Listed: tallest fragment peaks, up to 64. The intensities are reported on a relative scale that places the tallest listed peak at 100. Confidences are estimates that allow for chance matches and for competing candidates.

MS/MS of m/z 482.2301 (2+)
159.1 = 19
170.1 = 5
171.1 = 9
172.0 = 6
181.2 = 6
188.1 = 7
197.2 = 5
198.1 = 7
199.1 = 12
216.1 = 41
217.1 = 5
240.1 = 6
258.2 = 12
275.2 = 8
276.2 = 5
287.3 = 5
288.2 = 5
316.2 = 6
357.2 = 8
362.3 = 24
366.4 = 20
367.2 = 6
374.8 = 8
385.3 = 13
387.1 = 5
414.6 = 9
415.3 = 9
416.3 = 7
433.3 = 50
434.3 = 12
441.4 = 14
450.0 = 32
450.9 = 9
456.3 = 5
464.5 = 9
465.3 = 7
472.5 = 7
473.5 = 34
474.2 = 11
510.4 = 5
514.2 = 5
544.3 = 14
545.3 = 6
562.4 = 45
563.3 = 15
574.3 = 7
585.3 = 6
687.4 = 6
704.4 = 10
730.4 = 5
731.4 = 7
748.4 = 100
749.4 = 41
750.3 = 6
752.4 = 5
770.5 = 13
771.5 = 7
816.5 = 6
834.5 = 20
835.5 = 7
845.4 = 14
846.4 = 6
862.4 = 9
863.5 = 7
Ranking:
1. TNWEASQK: 0.99
PTMs: none
Monoisotopic mass: 962.4458 Da
Bond coverage: 6 of 7
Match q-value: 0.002
Measured neutral mass: 962.446 Da
Peak identities:
275.2: y2
362.3: y3
433.3: y4
562.4: y5
748.4: y6
374.8: y6^2
862.4: y7
216.1: b2
258.2: y2-17
415.3: y4-18
544.3: y5-18
730.4: y6-18
731.4: y6-17
845.4: y7-17
198.1: b2-18
199.1: b2-17
385.3: b3-17
514.2: b4-17
585.3: b5-17
188.1: a2
574.3: a5
473.5: p-18^2
159.1: immonium W
434.3: y4+i
563.3: y5+i
749.4: y6+i
846.4: y7-17+i

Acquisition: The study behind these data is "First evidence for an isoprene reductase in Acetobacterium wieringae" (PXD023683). Recorded for this sample: organism: enrichment culture (Acetobacterium wieringae and Comamonas sp.); material: cells; medium: H2/bicarbonate minimal medium; treatment: no isoprene; time: 10 days. Cleavage enzyme: trypsin. Fragmentation: HCD; instrument: Orbitrap Fusion Lumos. The fragment scans are low resolution (about ±0.5 m/z).